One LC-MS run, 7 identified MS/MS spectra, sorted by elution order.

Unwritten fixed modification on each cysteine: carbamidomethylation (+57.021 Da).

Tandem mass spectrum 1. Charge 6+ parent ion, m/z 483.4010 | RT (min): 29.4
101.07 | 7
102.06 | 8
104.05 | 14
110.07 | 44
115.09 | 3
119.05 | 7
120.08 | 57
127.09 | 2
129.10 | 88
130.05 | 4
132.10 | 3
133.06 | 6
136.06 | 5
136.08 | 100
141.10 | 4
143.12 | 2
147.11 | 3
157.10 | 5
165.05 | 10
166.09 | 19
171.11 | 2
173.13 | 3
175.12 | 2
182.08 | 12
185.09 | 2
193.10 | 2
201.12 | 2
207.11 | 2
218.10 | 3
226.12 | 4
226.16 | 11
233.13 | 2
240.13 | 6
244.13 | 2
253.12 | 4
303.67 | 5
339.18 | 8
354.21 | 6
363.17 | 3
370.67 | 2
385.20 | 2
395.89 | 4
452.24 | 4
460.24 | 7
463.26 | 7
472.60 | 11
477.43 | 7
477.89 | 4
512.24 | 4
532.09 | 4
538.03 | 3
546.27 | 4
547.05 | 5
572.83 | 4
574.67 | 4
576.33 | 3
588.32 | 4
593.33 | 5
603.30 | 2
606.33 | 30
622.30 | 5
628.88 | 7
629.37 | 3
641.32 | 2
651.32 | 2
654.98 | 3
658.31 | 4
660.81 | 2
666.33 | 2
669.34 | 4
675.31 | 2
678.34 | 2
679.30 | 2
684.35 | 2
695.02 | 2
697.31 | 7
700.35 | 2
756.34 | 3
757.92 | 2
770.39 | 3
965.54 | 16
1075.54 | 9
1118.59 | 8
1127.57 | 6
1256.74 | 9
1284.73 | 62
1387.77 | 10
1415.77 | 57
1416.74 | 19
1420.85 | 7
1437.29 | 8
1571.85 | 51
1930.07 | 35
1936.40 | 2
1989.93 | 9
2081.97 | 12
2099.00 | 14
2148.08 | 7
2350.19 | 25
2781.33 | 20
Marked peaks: y1 (166.09), y2 (253.12), y5 (606.33), y5++ (303.67), y6++ (385.20), y9++ (546.27), y12++ (756.34), y22 (2781.33), b16 (1989.93), y3-H2O (363.17), y5-H2O (588.32), y17-H2O (2099.00), b11-NH3++ (684.35), a2 (218.10), internal PKQ (354.21), immonium Q (101.07), immonium E (102.06), immonium M (104.05), immonium H (110.07), immonium F (120.08), immonium Y (136.08)
Assignment: NMKNYKGYEKKPYCNAHYPKQSF, probability 0.90
From protein: LIM and SH3 domain protein 1 (Lasp1, Q61792); Order taken from the database: M2-K11, P12-C14, N15-A16, P19-Q21

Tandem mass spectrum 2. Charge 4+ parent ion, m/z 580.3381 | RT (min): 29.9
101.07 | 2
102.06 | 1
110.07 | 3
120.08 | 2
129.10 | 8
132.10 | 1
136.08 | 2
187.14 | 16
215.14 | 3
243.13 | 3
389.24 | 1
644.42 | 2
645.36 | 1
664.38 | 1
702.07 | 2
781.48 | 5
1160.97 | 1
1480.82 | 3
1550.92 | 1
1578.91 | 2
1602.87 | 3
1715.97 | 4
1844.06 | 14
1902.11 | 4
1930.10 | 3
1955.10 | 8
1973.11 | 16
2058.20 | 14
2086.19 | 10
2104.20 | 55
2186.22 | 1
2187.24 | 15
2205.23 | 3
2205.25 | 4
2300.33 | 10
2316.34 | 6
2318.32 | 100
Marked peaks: y1 (132.10), y3 (389.24), y12 (1480.82), y17 (2104.20), y17+++ (702.07), b2 (215.14), b16 (1930.10), b17 (2058.20), b18 (2187.24), y2-H2O (243.13), y17-H2O (2086.19), a2 (187.14), a16 (1902.11), p (2318.32), immonium Q (101.07), immonium E (102.06), immonium H (110.07)
Assignment: TLPRKIEELKRSQNVHKEL, probability 0.90
From protein: Carboxylic ester hydrolase (Ces2g, E9PV38); Order taken from the database: T1-L2, P3-E7, E8-H16

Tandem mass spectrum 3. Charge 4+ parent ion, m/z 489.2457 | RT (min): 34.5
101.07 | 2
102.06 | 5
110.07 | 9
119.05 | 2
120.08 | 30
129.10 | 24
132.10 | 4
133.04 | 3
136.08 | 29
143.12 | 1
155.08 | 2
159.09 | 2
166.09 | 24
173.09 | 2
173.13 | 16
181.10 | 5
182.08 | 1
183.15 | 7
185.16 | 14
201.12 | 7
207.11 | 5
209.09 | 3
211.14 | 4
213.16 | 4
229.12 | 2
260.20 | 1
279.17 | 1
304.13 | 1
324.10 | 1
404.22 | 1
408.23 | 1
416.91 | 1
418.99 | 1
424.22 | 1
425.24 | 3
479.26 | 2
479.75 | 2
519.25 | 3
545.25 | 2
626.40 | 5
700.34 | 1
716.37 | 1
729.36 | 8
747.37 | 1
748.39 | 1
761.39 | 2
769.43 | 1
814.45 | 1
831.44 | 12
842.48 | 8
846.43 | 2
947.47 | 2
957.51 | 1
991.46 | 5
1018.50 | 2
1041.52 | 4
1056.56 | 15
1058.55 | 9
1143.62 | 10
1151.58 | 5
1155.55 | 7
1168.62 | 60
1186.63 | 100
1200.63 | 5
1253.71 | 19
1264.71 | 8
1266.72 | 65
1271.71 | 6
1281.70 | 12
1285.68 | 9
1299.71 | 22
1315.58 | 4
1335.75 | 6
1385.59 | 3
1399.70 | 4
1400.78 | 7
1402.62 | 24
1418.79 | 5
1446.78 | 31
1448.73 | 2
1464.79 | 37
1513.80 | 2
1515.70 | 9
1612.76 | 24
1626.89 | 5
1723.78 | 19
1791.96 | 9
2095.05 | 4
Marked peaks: y3 (404.22), y4 (519.25), y6 (761.39), y7 (947.47), y8 (1018.50), y9 (1155.55), y10 (1315.58), y11 (1402.62), y12 (1515.70), y13 (1612.76), b2 (213.16), y11-NH3 (1385.59), y14-H2O (1723.78), a2 (185.16), immonium Q (101.07), immonium E (102.06), immonium H (110.07), immonium C(cam) (133.04), immonium W (159.09)
Assignment: LVEPISCHAWNKDRTQ, probability 0.99
Order taken from the database: L1-V2, N11-K12, R14-Q16

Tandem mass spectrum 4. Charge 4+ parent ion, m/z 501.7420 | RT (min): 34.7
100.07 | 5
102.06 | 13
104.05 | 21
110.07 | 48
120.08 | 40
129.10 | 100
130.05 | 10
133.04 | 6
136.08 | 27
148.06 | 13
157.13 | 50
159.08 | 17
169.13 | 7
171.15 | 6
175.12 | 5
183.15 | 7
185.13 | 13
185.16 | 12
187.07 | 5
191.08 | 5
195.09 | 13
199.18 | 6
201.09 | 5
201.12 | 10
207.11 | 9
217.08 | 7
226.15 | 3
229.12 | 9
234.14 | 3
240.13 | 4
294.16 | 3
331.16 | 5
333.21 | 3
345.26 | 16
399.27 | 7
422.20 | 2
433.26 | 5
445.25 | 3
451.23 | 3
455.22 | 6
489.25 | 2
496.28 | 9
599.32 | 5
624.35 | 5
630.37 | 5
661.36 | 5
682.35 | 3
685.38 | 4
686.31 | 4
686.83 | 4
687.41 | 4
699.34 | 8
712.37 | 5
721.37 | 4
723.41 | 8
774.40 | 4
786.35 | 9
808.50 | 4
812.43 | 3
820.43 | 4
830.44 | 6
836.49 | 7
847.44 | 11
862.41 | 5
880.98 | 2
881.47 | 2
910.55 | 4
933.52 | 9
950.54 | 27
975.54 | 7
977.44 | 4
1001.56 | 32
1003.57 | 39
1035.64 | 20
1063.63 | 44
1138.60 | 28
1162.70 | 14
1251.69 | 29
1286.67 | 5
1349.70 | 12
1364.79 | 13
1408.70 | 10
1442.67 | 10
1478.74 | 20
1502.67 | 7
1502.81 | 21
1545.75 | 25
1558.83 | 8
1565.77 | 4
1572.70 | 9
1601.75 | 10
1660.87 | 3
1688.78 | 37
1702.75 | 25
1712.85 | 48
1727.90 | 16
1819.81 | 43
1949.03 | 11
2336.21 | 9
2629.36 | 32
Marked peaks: y4 (455.22), y6 (699.34), y7 (862.41), y8 (977.44), y12++ (721.37), y13 (1601.75), y14 (1688.78), y15 (1819.81), b2 (185.13), y1-H2O (100.07), y2-H2O (229.12), a2 (157.13), immonium E (102.06), immonium M (104.05), immonium H (110.07), immonium F (120.08), immonium C(cam) (133.04), immonium Y (136.08)
Assignment: ALMSCAKHKDYPFHAEV, probability 0.99
From protein: Aldo-keto reductase family 1 member B1 (Akr1b1, P45376); Order taken from the database: A1-L2, A6-K9, P12-F13, H14-V17

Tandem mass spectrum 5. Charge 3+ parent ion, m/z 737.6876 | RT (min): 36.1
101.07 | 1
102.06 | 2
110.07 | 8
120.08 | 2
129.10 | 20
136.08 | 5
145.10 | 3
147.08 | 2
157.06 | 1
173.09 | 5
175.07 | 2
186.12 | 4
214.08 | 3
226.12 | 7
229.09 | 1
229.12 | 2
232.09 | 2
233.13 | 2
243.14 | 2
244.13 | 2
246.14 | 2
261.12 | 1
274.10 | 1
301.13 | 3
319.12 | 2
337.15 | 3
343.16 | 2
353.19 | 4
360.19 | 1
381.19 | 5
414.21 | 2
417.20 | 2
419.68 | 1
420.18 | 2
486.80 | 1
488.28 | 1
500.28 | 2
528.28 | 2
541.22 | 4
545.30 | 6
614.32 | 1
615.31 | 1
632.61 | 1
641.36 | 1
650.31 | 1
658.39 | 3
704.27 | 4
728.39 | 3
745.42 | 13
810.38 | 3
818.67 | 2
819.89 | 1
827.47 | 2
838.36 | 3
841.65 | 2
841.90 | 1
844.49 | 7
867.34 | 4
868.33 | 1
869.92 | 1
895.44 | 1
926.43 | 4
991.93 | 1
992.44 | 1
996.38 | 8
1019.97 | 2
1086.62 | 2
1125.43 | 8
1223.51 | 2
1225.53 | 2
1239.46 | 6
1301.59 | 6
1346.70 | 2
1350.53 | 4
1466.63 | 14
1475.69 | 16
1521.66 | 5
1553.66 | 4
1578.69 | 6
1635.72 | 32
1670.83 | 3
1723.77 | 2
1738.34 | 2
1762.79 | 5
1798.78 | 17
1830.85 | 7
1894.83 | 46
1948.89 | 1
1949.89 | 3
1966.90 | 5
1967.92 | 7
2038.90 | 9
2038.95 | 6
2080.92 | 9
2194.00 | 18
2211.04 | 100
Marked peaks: y2 (246.14), y3 (360.19), y4 (488.28), y5 (545.30), y6 (658.39), y7 (745.42), y8 (844.49), y9++ (486.80), y10 (1086.62), y14 (1670.83), y15 (1830.85), y16 (1967.92), y17 (2038.95), y17++ (1019.97), b2 (173.09), b3 (244.13), b4 (381.19), b5 (541.22), b6 (704.27), b7 (867.34), b8 (996.38), b9 (1125.43), b10 (1239.46), b12 (1466.63), b13 (1553.66), b15 (1723.77), b16++ (926.43), y2-NH3 (229.12), y3-NH3 (343.16), y5-NH3 (528.28), y6-NH3 (641.36), y7-NH3 (728.39), y8-NH3 (827.47), y16-H2O (1949.89), b3-H2O (226.12), b11-NH3 (1350.53), b17-NH3 (1948.89), a2 (145.10), a4 (353.19), p (2211.04), internal GKNN (414.21), immonium E (102.06), immonium H (110.07), immonium Y (136.08)
Assignment: TAAHCYYEENKVSLGKNNL, probability 0.99
Order taken from the database: T1-A2, N18-L19

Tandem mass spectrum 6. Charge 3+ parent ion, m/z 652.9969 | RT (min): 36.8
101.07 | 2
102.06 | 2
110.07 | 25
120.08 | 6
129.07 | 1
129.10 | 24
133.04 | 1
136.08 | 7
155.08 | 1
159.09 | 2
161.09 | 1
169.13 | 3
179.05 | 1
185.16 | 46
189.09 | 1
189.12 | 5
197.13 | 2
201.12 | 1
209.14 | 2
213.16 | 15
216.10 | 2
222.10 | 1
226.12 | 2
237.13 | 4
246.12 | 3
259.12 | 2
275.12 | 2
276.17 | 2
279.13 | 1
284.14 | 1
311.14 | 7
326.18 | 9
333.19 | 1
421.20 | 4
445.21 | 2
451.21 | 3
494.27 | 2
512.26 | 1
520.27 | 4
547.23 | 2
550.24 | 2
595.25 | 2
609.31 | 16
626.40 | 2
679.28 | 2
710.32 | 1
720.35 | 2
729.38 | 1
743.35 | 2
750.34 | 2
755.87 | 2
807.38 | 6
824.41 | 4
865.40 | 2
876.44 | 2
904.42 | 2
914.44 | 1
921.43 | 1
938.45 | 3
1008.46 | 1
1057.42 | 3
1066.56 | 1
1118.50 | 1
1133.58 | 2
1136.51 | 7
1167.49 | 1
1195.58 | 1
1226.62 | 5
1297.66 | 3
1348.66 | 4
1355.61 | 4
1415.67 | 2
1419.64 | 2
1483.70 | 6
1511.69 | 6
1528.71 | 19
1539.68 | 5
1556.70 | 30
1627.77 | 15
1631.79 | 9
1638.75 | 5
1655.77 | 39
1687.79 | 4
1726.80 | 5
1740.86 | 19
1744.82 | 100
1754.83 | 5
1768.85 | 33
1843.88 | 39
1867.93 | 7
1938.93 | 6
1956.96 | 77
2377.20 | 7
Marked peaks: y2 (189.12), y3 (326.18), y4 (512.26), y5 (609.31), y7 (824.41), y8 (938.45), y10 (1195.58), y11 (1355.61), y12 (1483.70), y14 (1687.79), y15 (1744.82), y16 (1843.88), b2 (213.16), b10 (1133.58), b12 (1348.66), b14 (1631.79), b15 (1768.85), b16 (1867.93), y6-NH3 (720.35), y7-NH3 (807.38), y15-H2O (1726.80), a2 (185.16), a15 (1740.86), p (1956.96), internal HV-CO (209.14), internal SQ (216.10), internal QP (226.12), internal HV (237.13), internal FK (276.17), internal PW (284.14), internal GFK (333.19), internal PWH (421.20), internal PWHV (520.27), immonium Q (101.07), immonium E (102.06), immonium H (110.07), immonium F (120.08), immonium C(cam) (133.04), immonium W (159.09)
Assignment: IVGGFKCEKNSQPWHVA, probability 0.99
Order taken from the database: G4-F5, E8-K9, S11-Q12

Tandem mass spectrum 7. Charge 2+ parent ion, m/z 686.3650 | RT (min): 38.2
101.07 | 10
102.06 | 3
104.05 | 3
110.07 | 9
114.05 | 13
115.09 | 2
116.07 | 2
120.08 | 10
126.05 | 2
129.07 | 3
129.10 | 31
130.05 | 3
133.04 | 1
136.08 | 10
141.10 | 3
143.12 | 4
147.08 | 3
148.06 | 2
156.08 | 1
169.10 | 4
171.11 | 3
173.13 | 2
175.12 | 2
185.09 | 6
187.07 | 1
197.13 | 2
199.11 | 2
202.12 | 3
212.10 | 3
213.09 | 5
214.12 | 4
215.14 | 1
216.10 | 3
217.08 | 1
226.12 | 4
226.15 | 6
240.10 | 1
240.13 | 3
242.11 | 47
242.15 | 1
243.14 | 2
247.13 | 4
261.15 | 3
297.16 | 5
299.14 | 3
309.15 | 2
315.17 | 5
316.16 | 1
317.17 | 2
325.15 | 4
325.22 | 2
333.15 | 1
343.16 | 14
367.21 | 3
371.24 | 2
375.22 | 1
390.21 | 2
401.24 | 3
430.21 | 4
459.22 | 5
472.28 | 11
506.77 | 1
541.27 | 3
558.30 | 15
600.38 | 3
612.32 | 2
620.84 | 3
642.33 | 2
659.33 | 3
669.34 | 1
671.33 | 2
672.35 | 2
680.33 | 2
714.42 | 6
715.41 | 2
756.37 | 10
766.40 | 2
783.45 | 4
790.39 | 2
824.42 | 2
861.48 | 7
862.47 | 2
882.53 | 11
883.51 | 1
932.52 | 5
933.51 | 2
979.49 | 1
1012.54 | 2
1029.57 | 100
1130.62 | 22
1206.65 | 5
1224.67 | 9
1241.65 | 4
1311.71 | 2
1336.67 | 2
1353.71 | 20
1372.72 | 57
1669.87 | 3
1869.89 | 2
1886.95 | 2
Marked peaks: y1 (148.06), y2 (247.13), y3 (375.22), y4 (472.28), y5 (600.38), y6 (714.42), y7 (861.48), y8 (932.52), y9 (1029.57), y10 (1130.62), b1 (114.05), b2 (242.11), b3 (343.16), b11 (1224.67), y1-H2O (130.05), y9-NH3 (1012.54), y9-NH3++ (506.77), y11-NH3 (1241.65), y11-H2O++ (620.84), b3-H2O (325.15), b9-H2O (979.49), b11-H2O (1206.65), a2 (214.12), a3 (315.17), internal PA-CO (141.10), internal PA (169.10), internal TP-CO (171.11), internal TP (199.11), internal KP (226.15), internal PAF (316.16), internal PKV (325.22), internal AFN (333.15), internal FNK (390.21), internal PAFN (430.21), internal PAFNK (558.30), immonium E (102.06), immonium F (120.08)
Assignment: (ac)-AQTPAFNKPKVE, probability 0.99
From protein: Adenosine deaminase (Ada, P03958); Order taken from the database: none

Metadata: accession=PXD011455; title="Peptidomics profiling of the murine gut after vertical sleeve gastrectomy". The analysed material came from Mus musculus. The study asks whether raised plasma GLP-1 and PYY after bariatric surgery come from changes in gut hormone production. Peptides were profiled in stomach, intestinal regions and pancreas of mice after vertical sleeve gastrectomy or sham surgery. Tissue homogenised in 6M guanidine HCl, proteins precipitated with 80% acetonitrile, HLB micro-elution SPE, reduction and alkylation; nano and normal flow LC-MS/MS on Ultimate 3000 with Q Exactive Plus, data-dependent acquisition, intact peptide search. Was there a digestion step? No, the peptides were measured without protease treatment.